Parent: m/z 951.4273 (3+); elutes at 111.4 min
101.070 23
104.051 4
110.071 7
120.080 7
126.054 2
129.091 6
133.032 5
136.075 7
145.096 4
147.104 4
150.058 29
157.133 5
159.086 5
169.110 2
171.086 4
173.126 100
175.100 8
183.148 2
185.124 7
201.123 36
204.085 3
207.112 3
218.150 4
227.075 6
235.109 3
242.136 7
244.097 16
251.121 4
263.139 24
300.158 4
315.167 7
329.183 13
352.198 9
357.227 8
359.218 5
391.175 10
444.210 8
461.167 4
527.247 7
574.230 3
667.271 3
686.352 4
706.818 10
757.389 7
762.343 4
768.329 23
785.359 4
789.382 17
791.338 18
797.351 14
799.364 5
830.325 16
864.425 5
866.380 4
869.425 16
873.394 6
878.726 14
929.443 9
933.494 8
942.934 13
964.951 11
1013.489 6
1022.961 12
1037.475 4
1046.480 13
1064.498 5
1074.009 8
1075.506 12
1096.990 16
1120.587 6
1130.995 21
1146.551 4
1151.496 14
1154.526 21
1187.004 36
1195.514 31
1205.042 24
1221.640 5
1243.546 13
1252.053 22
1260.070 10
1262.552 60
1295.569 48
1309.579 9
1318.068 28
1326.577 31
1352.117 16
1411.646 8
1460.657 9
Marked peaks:
y1	150.058
y2	263.139
y8	789.382
y10	1013.489
y15	1460.657
y16++	799.364
y18++	929.443
y19++	964.951
y20++	1046.480
y21++	1096.990
y22++	1154.526
y23++	1205.042
y24++	1262.552
y25++	1326.577
b2	201.123
b3	329.183
b4	444.210
b24++	1260.070
b25++	1295.569
b26++	1352.117
y20-H2O++	1037.475
y25-NH3++	1318.068
b5-H2O	527.247
a2	173.126
int YA-CO	207.112
int YA	235.109
int GSVA	315.167
Imm-Q	101.070
Imm-M	104.051
Imm-H	110.071
Imm-F	120.080
Imm-Y	136.075
Peptide call: SLQDTDTYAIFHSSGTDSHPDGSVALM
Match confidence: near certain
Could also be: none
PTMs: none
Molecular formula: C121H182N32O46S
Intensity explained: 54%
Bond coverage: 15 of 26
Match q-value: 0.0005
Protein's organism: Heligmosomoides polygyrus
Neutral mass: 2851.260 Da
Cleavage: one end was not made by the enzyme

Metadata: The biological material was derived from Heligmosomoides polygyrus bakeri. Recorded for this sample: material: excretory-secretory products; time: L4 stage (6 days post infection). Proteolysis: trypsin. The spectra were recorded on LTQ Orbitrap Elite.